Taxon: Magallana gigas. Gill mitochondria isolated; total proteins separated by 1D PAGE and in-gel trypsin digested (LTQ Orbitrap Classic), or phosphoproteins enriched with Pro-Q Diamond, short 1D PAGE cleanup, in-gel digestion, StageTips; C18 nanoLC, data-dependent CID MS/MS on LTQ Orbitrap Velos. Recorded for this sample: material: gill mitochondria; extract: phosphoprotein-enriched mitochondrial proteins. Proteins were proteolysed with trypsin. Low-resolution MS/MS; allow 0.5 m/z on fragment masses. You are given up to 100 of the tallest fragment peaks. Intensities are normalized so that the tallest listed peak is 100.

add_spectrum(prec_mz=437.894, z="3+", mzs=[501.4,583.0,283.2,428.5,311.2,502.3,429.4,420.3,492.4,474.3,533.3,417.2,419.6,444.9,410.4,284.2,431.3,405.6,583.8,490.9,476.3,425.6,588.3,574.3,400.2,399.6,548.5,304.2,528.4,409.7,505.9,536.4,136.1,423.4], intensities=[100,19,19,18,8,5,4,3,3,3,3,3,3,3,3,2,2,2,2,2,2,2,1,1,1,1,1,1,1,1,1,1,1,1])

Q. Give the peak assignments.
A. 417.2 [y3], 474.3 [y4], 444.9 [y7++], 501.4 [y8++], 583.0 [y9++], 311.2 [b2], 492.4 [y8-H2O++], 283.2 [a2]

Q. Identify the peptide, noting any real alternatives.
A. FYLREEGLER, probability 0.99

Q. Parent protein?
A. Dystrophin (A0A8W8JFQ6), residues 2949 to 2958 (not unique: other genes encoding it, 1).

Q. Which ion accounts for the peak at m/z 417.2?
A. The ion y3 gives the peak at m/z 417.2; it corresponds to the last 3 residues (LER), charge 1+.

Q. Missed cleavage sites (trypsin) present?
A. 1: after R4.

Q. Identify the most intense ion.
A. That's y8++ at m/z 501.4, in other words the last 8 residues (LREEGLER), charge 2+.